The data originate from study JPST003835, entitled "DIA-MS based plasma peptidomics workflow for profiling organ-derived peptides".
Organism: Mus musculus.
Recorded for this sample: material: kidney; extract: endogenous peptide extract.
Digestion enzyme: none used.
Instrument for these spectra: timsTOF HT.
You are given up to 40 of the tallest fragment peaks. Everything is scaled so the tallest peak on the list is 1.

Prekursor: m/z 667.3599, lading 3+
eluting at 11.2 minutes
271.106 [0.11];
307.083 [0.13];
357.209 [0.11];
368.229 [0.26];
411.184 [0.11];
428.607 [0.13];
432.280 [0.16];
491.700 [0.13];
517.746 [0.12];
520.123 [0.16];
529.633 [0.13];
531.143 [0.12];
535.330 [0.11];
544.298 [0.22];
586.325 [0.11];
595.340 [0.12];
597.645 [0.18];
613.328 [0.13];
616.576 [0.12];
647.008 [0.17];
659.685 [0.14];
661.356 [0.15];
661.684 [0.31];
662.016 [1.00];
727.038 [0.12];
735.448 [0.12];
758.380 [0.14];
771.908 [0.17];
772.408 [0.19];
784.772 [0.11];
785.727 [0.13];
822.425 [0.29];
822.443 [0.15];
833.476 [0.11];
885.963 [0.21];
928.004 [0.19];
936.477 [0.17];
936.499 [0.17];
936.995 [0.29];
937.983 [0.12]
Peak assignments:
ion	m/z
y3	357.21
y6	735.45
y6^2	368.23
y7^2	432.28
y9^2	595.34
y12^2	771.91
y14^2	885.96
y15^2	936.48
b12^2	758.38
b13^2	822.43
parent-H2O^3	661.36
parent-NH3^3	661.68
y12^2 13C	772.41
Putative peptide: KTEVHESYYKHLKPLQ
Confidence: secure, 99%
Chemical formula: C92H142N24O26 | Theoretical neutral mass: 1999.0527 Da | Bond coverage: 8 of 15 | Measured neutral mass: 1999.058 Da